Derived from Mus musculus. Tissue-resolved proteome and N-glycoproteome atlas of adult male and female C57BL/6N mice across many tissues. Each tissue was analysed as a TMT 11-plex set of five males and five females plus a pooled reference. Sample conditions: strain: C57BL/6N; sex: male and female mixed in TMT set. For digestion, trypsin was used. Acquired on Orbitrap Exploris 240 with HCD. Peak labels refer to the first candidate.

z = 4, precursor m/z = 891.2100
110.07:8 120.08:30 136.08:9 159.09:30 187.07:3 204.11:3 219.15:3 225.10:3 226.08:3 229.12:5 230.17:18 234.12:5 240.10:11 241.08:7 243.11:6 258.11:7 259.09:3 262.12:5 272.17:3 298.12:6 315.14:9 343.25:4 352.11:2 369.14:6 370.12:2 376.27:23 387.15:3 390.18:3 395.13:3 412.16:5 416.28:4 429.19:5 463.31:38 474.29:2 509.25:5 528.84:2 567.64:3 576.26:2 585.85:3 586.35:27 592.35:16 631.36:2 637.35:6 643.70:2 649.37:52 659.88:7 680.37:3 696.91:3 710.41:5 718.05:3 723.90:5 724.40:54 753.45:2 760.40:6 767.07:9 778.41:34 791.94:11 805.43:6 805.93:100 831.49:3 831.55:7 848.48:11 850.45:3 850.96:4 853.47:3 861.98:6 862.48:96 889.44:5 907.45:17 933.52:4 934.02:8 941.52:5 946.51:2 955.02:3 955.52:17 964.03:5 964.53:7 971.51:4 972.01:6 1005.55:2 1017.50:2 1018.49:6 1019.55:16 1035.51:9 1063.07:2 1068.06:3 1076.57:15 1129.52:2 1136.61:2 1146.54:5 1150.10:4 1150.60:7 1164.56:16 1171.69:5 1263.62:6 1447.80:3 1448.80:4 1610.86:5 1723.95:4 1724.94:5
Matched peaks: 376.27 y1 +K(tmt), 463.31 y2 +S, 592.35 y3 +E, 649.37 y4 +G, 778.41 y5 +E, 907.45 y6 +E, 1035.51 y7 +Q, 1164.56 y8 +E, 1263.62 y9 +V, 343.25 b1 +(tmt)-I, 474.29 b2 +M, 831.55 b3 +K(tmt), 416.28 b3^2+, 528.84 b5^2+ +PQ, 1171.69 b6 +D, 586.35 b6^2+, 659.88 b7^2+ +F, 1447.80 b8 +E, 724.40 b8^2+, 1610.86 b9 +Y, 805.93 b9^2+, 1723.95 b10 +I, 862.48 b10^2+, 955.52 b11^2+ +W, 1019.55 b12^2+ +Q, 1076.57 b13^2+ +N, 1150.10 b14^2+ +F, 631.36 y4-H2O, 760.40 y5-H2O, 889.44 y6-H2O, 1017.50 y7-H2O, 1018.49 y7-NH3, 509.25 y7-H2O^2+, 1146.54 y8-H2O, 853.47 b10-H2O^2+, 946.51 b11-H2O^2+, 1068.06 b13-NH3^2+, 187.07 EG internal, 229.12 VE internal, 234.12 NF-CO internal, 240.10 EQ-H2O internal, 241.08 EE-H2O internal, 243.11 QN internal, 258.11 EQ internal, 259.09 EE internal, 262.12 NF internal, 315.14 WQ internal, 369.14 EQE-H2O internal, 387.15 EQE internal, 390.18 QNF internal, 429.19 WQN internal, 576.26 WQNF internal, 120.08 immonium F, 136.08 immonium Y, 159.09 immonium W, 230.17 cleaved tag, 1150.60 b14^2+ 13C, 1448.80 b8 13C, 1724.94 b10 13C
Assignment: (tmt)-IMK(tmt)PQDFEYIWQNFVEQEEGESK(tmt) 0.99
Formula: C154[13C]12H248N33[15N]3O48S | Mass error: +0.1 ppm | Explained intensity: 82% | From protein: C->U-editing enzyme APOBEC-2 (Apobec2, Q9WV35) | Location: 178-200 | Species: Mus musculus | Neutral mass: 3560.811 Da | Order taken from the database: P4-Q5